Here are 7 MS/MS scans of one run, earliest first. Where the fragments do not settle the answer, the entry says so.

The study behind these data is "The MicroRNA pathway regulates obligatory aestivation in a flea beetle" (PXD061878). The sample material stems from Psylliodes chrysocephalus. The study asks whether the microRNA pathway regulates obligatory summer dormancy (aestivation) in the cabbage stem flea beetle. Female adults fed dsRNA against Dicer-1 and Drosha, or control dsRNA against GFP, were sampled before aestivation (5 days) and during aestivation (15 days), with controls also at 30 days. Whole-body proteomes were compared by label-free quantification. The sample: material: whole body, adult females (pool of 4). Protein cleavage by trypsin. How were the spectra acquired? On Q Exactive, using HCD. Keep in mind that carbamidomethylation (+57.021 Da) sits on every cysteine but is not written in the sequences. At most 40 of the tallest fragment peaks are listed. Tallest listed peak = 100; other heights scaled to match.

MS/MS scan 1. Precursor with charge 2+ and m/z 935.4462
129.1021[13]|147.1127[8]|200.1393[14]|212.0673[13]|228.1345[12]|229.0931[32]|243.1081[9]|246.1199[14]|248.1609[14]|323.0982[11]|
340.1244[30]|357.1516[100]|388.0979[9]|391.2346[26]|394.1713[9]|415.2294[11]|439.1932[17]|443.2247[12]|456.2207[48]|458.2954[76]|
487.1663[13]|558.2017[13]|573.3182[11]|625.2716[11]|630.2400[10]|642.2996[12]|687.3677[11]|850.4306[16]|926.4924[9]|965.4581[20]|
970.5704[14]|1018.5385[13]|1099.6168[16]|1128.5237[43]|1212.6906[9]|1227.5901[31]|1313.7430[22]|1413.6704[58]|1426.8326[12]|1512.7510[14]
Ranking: {"NNQVWVYDYNDPITK at M+1": "99%"}
Bond coverage: 11 of 14
Measured neutral mass: 1868.878 Da (M+1 peak)
Ions assigned:
129.1021[13] y1-H2O|147.1127[8] y1|200.1393[14] internal QV-CO|212.0673[13] b2-NH3|228.1345[12] internal QV|229.0931[32] b2|243.1081[9] internal NQ|246.1199[14] none|248.1609[14] y2|323.0982[11] none|
340.1244[30] b3-NH3|357.1516[100] b3|388.0979[9] none|391.2346[26] none|394.1713[9] none|415.2294[11] none|439.1932[17] b4-NH3|443.2247[12] none|456.2207[48] b4|458.2954[76] y4|
487.1663[13] none|558.2017[13] none|573.3182[11] none|625.2716[11] b5-NH3|630.2400[10] none|642.2996[12] b5|687.3677[11] y6|850.4306[16] y7|926.4924[9] none|965.4581[20] y8|
970.5704[14] none|1018.5385[13] none|1099.6168[16] none|1128.5237[43] y9|1212.6906[9] none|1227.5901[31] y10|1313.7430[22] none|1413.6704[58] y11|1426.8326[12] none|1512.7510[14] y12

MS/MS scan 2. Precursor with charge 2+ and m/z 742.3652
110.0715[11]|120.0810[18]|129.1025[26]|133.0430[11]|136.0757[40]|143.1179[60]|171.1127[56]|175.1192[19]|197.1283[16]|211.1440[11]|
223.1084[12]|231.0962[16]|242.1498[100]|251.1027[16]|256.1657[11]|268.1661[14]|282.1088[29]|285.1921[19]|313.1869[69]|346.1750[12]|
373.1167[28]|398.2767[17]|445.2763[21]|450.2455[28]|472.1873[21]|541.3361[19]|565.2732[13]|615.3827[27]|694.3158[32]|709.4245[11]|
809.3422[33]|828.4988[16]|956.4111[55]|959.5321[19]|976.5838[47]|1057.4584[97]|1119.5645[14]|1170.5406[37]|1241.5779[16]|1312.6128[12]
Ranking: {"GIAALTFDEDFQR at M+1": "99%"}
Bond coverage: 10 of 12
Measured neutral mass: 1482.716 Da (M+1 peak)
Ions assigned:
110.0715[11] none|120.0810[18] Imm-F|129.1025[26] none|133.0430[11] none|136.0757[40] none|143.1179[60] a2|171.1127[56] b2|175.1192[19] y1|197.1283[16] none|211.1440[11] none|
223.1084[12] none|231.0962[16] none|242.1498[100] b3|251.1027[16] none|256.1657[11] internal IAA|268.1661[14] none|282.1088[29] none|285.1921[19] a4|313.1869[69] b4|346.1750[12] none|
373.1167[28] none|398.2767[17] none|445.2763[21] none|450.2455[28] y3|472.1873[21] none|541.3361[19] none|565.2732[13] y4|615.3827[27] none|694.3158[32] y5|709.4245[11] none|
809.3422[33] y6|828.4988[16] none|956.4111[55] y7|959.5321[19] none|976.5838[47] none|1057.4584[97] y8|1119.5645[14] none|1170.5406[37] y9|1241.5779[16] y10|1312.6128[12] y11

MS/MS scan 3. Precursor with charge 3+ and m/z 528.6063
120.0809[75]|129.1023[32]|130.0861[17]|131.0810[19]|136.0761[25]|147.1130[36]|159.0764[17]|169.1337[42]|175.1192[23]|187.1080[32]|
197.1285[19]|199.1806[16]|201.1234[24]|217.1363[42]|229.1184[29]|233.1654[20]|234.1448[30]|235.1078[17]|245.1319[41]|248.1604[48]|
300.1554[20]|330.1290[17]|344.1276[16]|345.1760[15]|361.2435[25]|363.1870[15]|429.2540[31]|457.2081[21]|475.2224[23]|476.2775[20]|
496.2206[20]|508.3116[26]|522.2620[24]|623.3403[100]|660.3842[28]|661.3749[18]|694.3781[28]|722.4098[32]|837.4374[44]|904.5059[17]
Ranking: {"LMETLSADVDFLTK at M+1": "99%"}
Bond coverage: 9 of 13
Measured neutral mass: 1582.797 Da (M+1 peak)
Ions assigned:
120.0809[75] Imm-F|129.1023[32] y1-H2O|130.0861[17] y1-NH3|131.0810[19] internal SA-CO|136.0761[25] none|147.1130[36] y1|159.0764[17] internal SA|169.1337[42] none|175.1192[23] none|187.1080[32] none|
197.1285[19] none|199.1806[16] none|201.1234[24] internal LS|217.1363[42] a2|229.1184[29] none|233.1654[20] none|234.1448[30] none|235.1078[17] none|245.1319[41] b2|248.1604[48] y2|
300.1554[20] none|330.1290[17] internal DVD|344.1276[16] none|345.1760[15] none|361.2435[25] y3|363.1870[15] none|429.2540[31] none|457.2081[21] b4-H2O|475.2224[23] b4|476.2775[20] none|
496.2206[20] none|508.3116[26] y4|522.2620[24] none|623.3403[100] y5|660.3842[28] none|661.3749[18] none|694.3781[28] none|722.4098[32] y6|837.4374[44] y7|904.5059[17] none

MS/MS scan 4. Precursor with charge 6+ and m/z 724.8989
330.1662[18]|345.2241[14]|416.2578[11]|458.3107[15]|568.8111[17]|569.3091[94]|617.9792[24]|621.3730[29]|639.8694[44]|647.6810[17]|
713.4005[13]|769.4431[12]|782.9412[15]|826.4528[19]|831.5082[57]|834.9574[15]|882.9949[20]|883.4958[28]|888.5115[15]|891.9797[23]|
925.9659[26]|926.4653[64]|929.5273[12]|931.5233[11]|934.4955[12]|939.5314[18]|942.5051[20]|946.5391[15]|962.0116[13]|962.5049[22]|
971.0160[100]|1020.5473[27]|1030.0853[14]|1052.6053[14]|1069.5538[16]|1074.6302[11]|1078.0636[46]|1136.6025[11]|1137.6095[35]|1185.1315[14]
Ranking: {"LSLYVALAGIKPHQCLPITIDVGTNNETHLKDPLYIGLR at M+1": "99%"}
Bond coverage: 18 of 38
Measured neutral mass: 4343.350 Da (M+1 peak)
Ions assigned:
330.1662[18] internal TID|345.2241[14] y3|416.2578[11] y7^2|458.3107[15] y4|568.8111[17] none|569.3091[94] none|617.9792[24] none|621.3730[29] y5|639.8694[44] none|647.6810[17] y17^3|
713.4005[13] none|769.4431[12] none|782.9412[15] none|826.4528[19] b15^2|831.5082[57] b8|834.9574[15] y14^2|882.9949[20] b16^2|883.4958[28] b16^2 iso1|888.5115[15] b9|891.9797[23] y15^2|
925.9659[26] none|926.4653[64] none|929.5273[12] none|931.5233[11] b17^2|934.4955[12] none|939.5314[18] none|942.5051[20] y16^2|946.5391[15] y8|962.0116[13] y17-H2O^2|962.5049[22] y17-NH3^2|
971.0160[100] y17^2|1020.5473[27] y18^2|1030.0853[14] b19-NH3^2|1052.6053[14] none|1069.5538[16] y19-NH3^2|1074.6302[11] y9|1078.0636[46] y19^2|1136.6025[11] none|1137.6095[35] none|1185.1315[14] y21^2

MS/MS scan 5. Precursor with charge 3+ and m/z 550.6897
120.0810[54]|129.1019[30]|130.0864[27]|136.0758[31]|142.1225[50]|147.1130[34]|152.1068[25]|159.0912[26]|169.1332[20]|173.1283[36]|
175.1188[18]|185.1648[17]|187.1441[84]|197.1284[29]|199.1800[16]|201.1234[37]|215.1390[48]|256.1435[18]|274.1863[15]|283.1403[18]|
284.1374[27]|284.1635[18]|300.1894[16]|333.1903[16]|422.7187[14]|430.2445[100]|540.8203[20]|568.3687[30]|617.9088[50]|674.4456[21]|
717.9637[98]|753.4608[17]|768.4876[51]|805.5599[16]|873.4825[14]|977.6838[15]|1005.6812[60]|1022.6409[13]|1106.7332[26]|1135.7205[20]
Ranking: {"LTSLVILRPLLPWK at M+1": "99%"}
Bond coverage: 11 of 13
Measured neutral mass: 1649.047 Da (M+1 peak)
Ions assigned:
120.0810[54] none|129.1019[30] y1-H2O|130.0864[27] y1-NH3|136.0758[31] none|142.1225[50] none|147.1130[34] y1|152.1068[25] none|159.0912[26] Imm-W|169.1332[20] none|173.1283[36] internal SL-CO|
175.1188[18] none|185.1648[17] none|187.1441[84] a2|197.1284[29] b2-H2O|199.1800[16] none|201.1234[37] internal SL|215.1390[48] b2|256.1435[18] internal PW-CO|274.1863[15] none|283.1403[18] none|
284.1374[27] internal PW|284.1635[18] b3-H2O|300.1894[16] internal SLV|333.1903[16] y2|422.7187[14] none|430.2445[100] y3|540.8203[20] none|568.3687[30] y9^2|617.9088[50] y10^2|674.4456[21] y11^2|
717.9637[98] y12^2|753.4608[17] y6|768.4876[51] y13^2|805.5599[16] none|873.4825[14] none|977.6838[15] none|1005.6812[60] none|1022.6409[13] y8|1106.7332[26] b10|1135.7205[20] y9

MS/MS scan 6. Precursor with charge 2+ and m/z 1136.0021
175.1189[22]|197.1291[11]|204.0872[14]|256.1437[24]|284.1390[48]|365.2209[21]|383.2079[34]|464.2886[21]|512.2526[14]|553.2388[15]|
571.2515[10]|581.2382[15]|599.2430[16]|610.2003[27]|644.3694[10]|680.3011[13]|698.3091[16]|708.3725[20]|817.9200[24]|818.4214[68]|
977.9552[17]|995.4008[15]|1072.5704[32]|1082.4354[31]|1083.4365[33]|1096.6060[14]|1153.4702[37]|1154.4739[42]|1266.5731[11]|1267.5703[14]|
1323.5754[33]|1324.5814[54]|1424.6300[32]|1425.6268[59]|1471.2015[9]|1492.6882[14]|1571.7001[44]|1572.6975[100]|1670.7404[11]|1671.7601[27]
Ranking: {"EDAPWVFTGLASSNAICCDR at M+2": "99%"}
Bond coverage: 10 of 19
Measured neutral mass: 2269.990 Da (M+2 peak)
Ions assigned:
175.1189[22] y1|197.1291[11] none|204.0872[14] none|256.1437[24] none|284.1390[48] none|365.2209[21] none|383.2079[34] internal PWV|464.2886[21] none|512.2526[14] none|553.2388[15] none|
571.2515[10] a5|581.2382[15] b5-H2O|599.2430[16] b5|610.2003[27] y4|644.3694[10] none|680.3011[13] b6-H2O|698.3091[16] b6|708.3725[20] none|817.9200[24] none|818.4214[68] none|
977.9552[17] none|995.4008[15] y8|1072.5704[32] none|1082.4354[31] y9|1083.4365[33] y9 iso1|1096.6060[14] none|1153.4702[37] y10|1154.4739[42] y10 iso1|1266.5731[11] y11|1267.5703[14] y11 iso1|
1323.5754[33] y12|1324.5814[54] y12 iso1|1424.6300[32] y13|1425.6268[59] y13 iso1|1471.2015[9] none|1492.6882[14] none|1571.7001[44] y14|1572.6975[100] y14 iso1|1670.7404[11] y15|1671.7601[27] none

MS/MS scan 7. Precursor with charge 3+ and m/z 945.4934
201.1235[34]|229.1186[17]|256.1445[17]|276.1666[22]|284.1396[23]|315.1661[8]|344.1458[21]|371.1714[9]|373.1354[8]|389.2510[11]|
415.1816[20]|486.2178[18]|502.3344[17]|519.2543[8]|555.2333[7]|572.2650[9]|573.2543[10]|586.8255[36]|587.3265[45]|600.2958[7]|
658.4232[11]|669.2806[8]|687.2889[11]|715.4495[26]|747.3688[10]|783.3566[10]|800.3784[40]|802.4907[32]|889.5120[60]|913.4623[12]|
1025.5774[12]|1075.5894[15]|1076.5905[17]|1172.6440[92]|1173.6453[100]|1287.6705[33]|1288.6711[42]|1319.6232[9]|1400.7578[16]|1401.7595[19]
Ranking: {"DIDAASNIIFSNGLLDPWSSGGVLITR at M+3": "70%", "DIDAASNIIFSN[Deamidated]GLLDPWSSGGVLITR at M+2": "30%"}
The extra dalton could be deamidation or an isotope peak.
Measured neutral mass: 2833.458 Da (M+3 peak)
Ions assigned under the best match:
201.1235[34] a2|229.1186[17] b2|256.1445[17] internal PW-CO|276.1666[22] y2|284.1396[23] internal PW|315.1661[8] internal SNI|344.1458[21] b3|371.1714[9] internal PWS|373.1354[8] none|389.2510[11] y3|
415.1816[20] b4|486.2178[18] b5|502.3344[17] y4|519.2543[8] none|555.2333[7] none|572.2650[9] none|573.2543[10] b6|586.8255[36] y11^2|587.3265[45] y11^2 iso1|600.2958[7] none|
658.4232[11] y6|669.2806[8] b7-H2O|687.2889[11] b7|715.4495[26] y7|747.3688[10] none|783.3566[10] b8-NH3|800.3784[40] b8|802.4907[32] none|889.5120[60] y9|913.4623[12] b9|
1025.5774[12] none|1075.5894[15] y10|1076.5905[17] y10 iso1|1172.6440[92] y11|1173.6453[100] y11 iso1|1287.6705[33] y12|1288.6711[42] y12 iso1|1319.6232[9] none|1400.7578[16] y13|1401.7595[19] y13 iso1